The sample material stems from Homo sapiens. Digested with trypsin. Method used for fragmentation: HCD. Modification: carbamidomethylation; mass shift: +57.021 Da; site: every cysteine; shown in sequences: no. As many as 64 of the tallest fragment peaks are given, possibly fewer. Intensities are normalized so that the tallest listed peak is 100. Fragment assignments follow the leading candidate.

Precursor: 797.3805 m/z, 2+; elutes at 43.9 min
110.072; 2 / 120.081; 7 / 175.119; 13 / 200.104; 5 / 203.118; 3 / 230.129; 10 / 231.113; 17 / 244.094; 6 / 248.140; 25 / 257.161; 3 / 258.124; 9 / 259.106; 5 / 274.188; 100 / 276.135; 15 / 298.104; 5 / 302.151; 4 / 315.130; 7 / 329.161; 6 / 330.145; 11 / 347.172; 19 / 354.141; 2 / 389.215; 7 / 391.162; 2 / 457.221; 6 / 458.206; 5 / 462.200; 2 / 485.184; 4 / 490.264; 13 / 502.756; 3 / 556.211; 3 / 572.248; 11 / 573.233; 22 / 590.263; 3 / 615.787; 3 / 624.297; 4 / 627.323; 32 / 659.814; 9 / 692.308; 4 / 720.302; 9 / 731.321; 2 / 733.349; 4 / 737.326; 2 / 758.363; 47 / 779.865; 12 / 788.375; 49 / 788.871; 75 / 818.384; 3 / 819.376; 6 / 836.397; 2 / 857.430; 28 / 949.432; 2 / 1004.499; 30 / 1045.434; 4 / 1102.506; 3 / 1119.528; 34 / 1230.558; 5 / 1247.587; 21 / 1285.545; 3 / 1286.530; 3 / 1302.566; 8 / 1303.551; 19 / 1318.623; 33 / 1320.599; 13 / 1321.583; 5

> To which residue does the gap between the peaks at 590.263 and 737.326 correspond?
Taking the difference yields 147.063, in agreement with phenylalanine (F), residue mass 147.068.

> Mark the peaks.
274.19: y2
788.87: parent-17^2
788.38: parent-18^2
758.36: y6
1119.53: y9
1318.62: y11
627.32: y5
1004.50: y8
857.43: y7
248.14: a2
573.23: b5-17
1247.59: y10
347.17: b3
1303.55: b11-17
276.14: b2
490.26: y4
175.12: y1
330.15: b3-17
572.25: b5-18
659.81: y11^2
720.30: b6-17
258.12: b2-18
1302.57: b11-18
315.13: internal AQD
120.08: imm(F)
389.22: y3
819.38: b7-17
244.09: internal QD
329.16: b3-18
457.22: b4-18
1230.56: y10-17
200.10: internal AQ
458.21: b4-17
259.11: b2-17
733.35: y12^2
624.30: y10^2
485.18: internal MHTD
818.38: b7-18
502.76: y8^2
615.79: y10-17^2
1102.51: y9-17
590.26: b5
257.16: y2-17
462.20: internal FAQD
110.07: imm(H)
836.40: b7
391.16: internal QDF
949.43: b8-18
354.14: internal HTD
737.33: b6

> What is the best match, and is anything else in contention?
- QFAQDFVMHTDVR (secure, 99%)